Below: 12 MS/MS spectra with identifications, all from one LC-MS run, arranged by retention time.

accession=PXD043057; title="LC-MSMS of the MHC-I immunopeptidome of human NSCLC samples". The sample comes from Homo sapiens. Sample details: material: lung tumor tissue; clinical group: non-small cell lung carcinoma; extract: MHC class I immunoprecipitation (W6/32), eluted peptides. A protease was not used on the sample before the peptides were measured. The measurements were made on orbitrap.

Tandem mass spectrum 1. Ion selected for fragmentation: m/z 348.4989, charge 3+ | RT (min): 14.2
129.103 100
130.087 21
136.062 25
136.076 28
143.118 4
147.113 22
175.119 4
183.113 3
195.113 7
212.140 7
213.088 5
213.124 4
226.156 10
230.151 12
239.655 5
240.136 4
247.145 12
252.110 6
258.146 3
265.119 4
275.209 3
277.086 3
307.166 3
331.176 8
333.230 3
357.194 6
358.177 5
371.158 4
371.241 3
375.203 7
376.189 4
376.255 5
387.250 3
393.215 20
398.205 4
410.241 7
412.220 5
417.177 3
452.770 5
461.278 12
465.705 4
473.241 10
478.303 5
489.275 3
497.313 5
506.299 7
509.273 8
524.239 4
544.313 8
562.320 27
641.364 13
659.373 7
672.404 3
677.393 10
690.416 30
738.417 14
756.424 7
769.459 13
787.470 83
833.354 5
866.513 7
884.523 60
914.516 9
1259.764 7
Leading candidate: IPDGHTKEM(+15.99), probability 0.90
Fragment assignments: y_2-H2O+ 277.09, b_7++ 375.20, y_7++ 417.18, y_8++ 465.71, y_4+ 524.24, y_7+ 833.35

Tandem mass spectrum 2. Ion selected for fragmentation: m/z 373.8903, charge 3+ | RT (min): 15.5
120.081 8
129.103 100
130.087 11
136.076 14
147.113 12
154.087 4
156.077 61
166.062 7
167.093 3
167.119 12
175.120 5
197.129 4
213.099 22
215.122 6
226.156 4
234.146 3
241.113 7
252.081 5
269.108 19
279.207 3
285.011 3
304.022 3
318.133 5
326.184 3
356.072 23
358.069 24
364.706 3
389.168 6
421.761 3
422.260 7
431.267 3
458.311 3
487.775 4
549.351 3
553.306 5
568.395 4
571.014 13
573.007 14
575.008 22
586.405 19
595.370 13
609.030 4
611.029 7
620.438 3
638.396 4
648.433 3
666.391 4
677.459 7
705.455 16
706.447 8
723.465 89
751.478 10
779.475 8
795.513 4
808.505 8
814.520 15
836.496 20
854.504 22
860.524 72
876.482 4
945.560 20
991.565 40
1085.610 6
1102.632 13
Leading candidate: KMHKRILGH, probability 0.99
Fragment assignments: y_1+ 156.08, y_2+ 213.10, y_3+ 326.18, y_8-NH3++ 487.78, int(MHKR) 553.31, y_5+ 595.37, y_6+ 723.47, y_7+ 860.52, y_8+ 991.57

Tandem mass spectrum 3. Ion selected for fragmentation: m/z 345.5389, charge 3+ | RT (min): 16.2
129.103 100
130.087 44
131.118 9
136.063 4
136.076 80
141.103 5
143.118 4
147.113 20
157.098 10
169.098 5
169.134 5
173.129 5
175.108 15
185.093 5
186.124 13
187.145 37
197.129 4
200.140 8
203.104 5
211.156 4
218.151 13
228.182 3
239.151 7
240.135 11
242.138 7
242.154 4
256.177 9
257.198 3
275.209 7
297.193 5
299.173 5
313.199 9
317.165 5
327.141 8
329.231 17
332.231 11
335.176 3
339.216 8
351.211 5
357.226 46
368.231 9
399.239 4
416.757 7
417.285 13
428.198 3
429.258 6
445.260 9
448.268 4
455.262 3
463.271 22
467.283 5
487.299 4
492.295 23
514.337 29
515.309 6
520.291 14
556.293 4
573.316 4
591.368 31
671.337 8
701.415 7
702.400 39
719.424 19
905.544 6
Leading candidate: TTLQKMGKK, probability 0.99
Fragment assignments: y_1-H2O+ 129.10, y_1-NH3+ 130.09, y_1+ 147.11, a_2+ 175.11, b_2-H2O+ 185.09, b_2+ 203.10, y_2-H2O+ 257.20, y_2+ 275.21, int(KMG) 317.17, y_3+ 332.23, y_7++ 416.76, y_4-H2O+ 445.26, y_4+ 463.27, y_8++ 467.28, y_5+ 591.37, y_6-NH3+ 702.40, y_6+ 719.42

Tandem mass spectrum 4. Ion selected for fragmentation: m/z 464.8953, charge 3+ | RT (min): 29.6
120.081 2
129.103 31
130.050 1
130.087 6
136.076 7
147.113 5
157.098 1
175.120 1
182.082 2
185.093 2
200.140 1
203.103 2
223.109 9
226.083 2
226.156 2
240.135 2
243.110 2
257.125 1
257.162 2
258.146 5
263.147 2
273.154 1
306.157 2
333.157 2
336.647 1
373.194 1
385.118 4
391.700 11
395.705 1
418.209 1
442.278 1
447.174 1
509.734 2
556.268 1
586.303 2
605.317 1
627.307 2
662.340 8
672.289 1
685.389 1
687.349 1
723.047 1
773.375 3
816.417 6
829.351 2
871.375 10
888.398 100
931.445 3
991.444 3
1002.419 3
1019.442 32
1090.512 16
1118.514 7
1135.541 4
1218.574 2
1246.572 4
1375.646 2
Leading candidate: RMREAEDMVQK, probability 0.99
Fragment assignments: y_1-H2O+ 129.10, y_1-NH3+ 130.09, y_1+ 147.11, y_2-H2O+ 257.16, y_2-NH3+ 258.15, b_4-NH3+ 556.27, b_5-NH3+ 627.31, b_6+ 773.38, b_7-NH3+ 871.38, b_7+ 888.40, a_8+ 991.44, b_8-NH3+ 1002.42, b_8+ 1019.44, a_9+ 1090.51, b_9+ 1118.51, y_10-H2O+ 1218.57, b_10+ 1246.57

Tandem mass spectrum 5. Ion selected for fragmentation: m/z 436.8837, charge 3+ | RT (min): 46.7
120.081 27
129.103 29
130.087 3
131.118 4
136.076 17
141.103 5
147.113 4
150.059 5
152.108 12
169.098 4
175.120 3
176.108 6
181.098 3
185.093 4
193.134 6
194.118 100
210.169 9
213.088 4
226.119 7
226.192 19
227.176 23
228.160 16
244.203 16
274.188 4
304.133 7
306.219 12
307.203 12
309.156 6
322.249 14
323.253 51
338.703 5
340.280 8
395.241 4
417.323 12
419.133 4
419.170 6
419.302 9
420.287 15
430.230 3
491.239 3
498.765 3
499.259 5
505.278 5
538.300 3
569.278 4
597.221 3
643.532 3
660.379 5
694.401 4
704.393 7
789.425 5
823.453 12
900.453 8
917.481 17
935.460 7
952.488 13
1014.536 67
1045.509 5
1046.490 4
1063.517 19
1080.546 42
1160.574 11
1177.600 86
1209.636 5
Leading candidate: MPQEERLSRY, probability 0.99
Fragment assignments: imm(Y) 136.08, y_5-H2O++ 338.70, y_4+ 538.30, y_5+ 694.40, y_7-NH3+ 935.46, y_7+ 952.49, y_8-NH3+ 1063.52, y_8+ 1080.55, y_9-NH3+ 1160.57, y_9+ 1177.60

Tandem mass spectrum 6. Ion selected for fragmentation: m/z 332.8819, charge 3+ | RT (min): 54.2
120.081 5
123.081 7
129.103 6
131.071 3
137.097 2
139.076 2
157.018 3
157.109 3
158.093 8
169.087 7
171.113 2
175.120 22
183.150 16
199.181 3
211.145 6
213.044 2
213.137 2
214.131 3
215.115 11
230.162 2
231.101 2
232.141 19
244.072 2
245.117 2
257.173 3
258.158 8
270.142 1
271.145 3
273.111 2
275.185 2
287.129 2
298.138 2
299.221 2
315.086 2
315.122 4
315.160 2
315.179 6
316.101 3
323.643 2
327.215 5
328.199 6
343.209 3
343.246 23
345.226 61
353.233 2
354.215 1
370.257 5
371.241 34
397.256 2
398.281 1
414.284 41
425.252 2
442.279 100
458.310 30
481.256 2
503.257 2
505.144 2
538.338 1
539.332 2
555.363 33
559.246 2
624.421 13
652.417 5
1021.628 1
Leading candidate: RTIAPIIGR, probability 0.99
Fragment assignments: y_1-H2O+ 157.11, y_1-NH3+ 158.09, int(IG) 171.11, y_1+ 175.12, int(PI-CO) 183.15, int(PI) 211.15, y_2-H2O+ 214.13, y_2-NH3+ 215.12, a_2+ 230.16, y_2+ 232.14, b_2+ 258.16, y_3-H2O+ 327.22, y_3-NH3+ 328.20, a_3+ 343.25, y_3+ 345.23, b_3-H2O+ 353.23, b_3-NH3+ 354.22, b_3+ 371.24, a_4+ 414.28, b_4-NH3+ 425.25, b_4+ 442.28, y_4+ 458.31, y_5-NH3+ 538.34, b_5+ 539.33, y_5+ 555.36, a_6+ 624.42, b_6+ 652.42

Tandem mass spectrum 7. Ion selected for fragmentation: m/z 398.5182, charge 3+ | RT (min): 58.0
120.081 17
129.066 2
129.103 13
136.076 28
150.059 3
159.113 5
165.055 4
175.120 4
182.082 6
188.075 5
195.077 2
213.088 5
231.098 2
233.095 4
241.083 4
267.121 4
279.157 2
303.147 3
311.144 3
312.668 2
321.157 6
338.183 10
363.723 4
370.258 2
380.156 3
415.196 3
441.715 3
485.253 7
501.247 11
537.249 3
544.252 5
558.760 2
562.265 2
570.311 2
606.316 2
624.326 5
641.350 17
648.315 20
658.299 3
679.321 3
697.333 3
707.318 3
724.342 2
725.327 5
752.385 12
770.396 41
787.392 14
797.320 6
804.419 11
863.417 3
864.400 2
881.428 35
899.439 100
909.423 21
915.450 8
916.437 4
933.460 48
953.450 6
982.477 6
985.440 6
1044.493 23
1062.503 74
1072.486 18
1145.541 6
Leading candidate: MEERFYRY, probability 0.99
Fragment assignments: imm(F) 120.08, imm(Y) 136.08, y_1+ 182.08, a_2+ 233.10, y_2-NH3+ 321.16, y_2+ 338.18, int(EER) 415.20, y_3+ 501.25, int(EERF) 562.27, y_4+ 648.32, y_5-NH3+ 787.39, y_5+ 804.42, y_6-H2O+ 915.45, y_6-NH3+ 916.44, y_6+ 933.46, y_7-H2O+ 1044.49, y_7+ 1062.50

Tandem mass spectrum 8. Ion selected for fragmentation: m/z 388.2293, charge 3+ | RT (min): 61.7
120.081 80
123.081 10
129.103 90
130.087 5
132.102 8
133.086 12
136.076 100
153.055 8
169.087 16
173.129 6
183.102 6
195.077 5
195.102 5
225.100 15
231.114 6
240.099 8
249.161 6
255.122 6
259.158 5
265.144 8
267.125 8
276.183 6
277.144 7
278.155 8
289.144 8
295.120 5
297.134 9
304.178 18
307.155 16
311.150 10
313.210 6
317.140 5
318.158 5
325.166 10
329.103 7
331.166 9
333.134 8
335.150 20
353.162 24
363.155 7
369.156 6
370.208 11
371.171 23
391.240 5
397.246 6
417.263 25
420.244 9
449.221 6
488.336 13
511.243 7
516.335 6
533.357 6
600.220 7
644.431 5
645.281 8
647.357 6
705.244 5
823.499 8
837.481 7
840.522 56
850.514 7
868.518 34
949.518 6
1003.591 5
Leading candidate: RFLVKSHYI, probability 0.99
Fragment assignments: imm(F) 120.08, y_1+ 132.10, imm(Y) 136.08, a_2+ 276.18, b_2+ 304.18, b_3+ 417.26, a_4+ 488.34, b_4+ 516.34, b_5+ 644.43, y_5+ 647.36, a_7+ 840.52, b_7-H2O+ 850.51, b_7+ 868.52

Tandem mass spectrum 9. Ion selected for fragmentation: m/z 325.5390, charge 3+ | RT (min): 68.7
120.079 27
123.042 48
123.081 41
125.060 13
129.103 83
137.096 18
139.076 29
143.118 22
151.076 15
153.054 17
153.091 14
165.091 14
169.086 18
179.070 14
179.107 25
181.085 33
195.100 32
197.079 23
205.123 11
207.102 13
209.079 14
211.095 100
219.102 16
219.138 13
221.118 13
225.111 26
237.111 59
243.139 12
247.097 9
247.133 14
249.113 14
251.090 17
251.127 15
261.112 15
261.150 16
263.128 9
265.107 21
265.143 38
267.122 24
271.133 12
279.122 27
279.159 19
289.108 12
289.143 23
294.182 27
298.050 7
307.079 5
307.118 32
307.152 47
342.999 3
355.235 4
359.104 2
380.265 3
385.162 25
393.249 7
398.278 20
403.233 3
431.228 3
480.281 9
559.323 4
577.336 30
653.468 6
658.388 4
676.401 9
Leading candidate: AVKVPSVFK, probability 0.90
Fragment assignments: imm(F) 120.08, y_1-H2O+ 129.10, a_2+ 143.12, y_2+ 294.18, b_4-H2O+ 380.27, y_3+ 393.25, b_4+ 398.28, y_4+ 480.28, y_5-H2O+ 559.32, y_5+ 577.34, y_6-H2O+ 658.39, y_6+ 676.40

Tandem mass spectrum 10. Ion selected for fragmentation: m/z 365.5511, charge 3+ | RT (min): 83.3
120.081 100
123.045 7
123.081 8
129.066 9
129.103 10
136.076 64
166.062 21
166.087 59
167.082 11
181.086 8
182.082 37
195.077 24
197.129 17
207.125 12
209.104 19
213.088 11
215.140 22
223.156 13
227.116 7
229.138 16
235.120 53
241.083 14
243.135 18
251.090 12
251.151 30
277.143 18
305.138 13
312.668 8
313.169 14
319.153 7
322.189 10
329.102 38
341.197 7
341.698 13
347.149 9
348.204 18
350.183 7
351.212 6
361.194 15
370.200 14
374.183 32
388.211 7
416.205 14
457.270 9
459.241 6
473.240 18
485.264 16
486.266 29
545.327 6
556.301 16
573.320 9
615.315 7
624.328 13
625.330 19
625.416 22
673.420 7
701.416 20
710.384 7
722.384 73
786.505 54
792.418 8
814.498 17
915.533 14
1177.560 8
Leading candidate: KTLRAMLVY, probability 0.90
Fragment assignments: imm(Y) 136.08, y_1+ 182.08, b_6++ 351.21, a_6+ 673.42, b_6+ 701.42, a_7+ 786.51, b_7+ 814.50

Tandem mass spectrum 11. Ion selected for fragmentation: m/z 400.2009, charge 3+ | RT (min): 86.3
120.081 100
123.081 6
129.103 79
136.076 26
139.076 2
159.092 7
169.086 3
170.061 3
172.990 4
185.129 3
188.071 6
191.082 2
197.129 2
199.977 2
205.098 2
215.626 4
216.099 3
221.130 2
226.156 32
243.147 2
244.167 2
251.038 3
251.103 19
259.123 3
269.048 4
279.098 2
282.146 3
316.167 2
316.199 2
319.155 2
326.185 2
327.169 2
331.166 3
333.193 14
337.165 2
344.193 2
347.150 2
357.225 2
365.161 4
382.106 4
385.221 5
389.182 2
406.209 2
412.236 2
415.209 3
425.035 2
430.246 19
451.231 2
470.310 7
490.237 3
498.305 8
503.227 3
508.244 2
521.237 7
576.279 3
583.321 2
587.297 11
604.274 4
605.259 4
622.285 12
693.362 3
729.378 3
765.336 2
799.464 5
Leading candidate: DYKNTFPKW, probability 0.99
Fragment assignments: imm(F) 120.08, imm(Y) 136.08, imm(W) 159.09, y_1+ 205.10, y_3++ 215.63, int(NT) 216.10, int(PK) 226.16, int(KN) 243.15, a_2+ 251.10, b_2+ 279.10, y_2-NH3+ 316.17, int(KNT-H2O) 326.19, y_2+ 333.19, int(KNT) 344.19, b_3-H2O+ 389.18, int(YKN) 406.21, y_3-H2O+ 412.24, y_3+ 430.25, b_4-H2O+ 503.23, b_4+ 521.24, b_5-H2O+ 604.27, b_5-NH3+ 605.26, b_5+ 622.29

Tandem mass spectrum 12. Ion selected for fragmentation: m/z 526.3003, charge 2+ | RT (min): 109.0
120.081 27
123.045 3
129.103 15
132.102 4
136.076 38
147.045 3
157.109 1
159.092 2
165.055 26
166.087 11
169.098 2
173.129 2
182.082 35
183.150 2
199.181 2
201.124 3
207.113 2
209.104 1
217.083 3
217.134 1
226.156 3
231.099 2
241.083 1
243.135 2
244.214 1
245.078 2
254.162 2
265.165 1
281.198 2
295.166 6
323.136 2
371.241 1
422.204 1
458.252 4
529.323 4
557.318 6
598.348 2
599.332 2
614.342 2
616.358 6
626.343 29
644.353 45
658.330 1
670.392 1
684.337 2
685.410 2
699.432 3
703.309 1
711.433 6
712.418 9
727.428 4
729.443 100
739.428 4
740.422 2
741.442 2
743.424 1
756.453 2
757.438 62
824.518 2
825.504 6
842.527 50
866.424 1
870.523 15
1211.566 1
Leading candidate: RPFGVSLLY, probability 0.99
Fragment assignments: imm(F) 120.08, imm(Y) 136.08, int(SL-CO) 173.13, y_1+ 182.08, int(SL) 201.12, b_2+ 254.16, y_2+ 295.17, b_4+ 458.25, a_5+ 529.32, b_5+ 557.32, a_6+ 616.36, b_6-H2O+ 626.34, b_6+ 644.35, a_7+ 729.44, b_7-H2O+ 739.43, b_7+ 757.44, a_8+ 842.53, b_8+ 870.52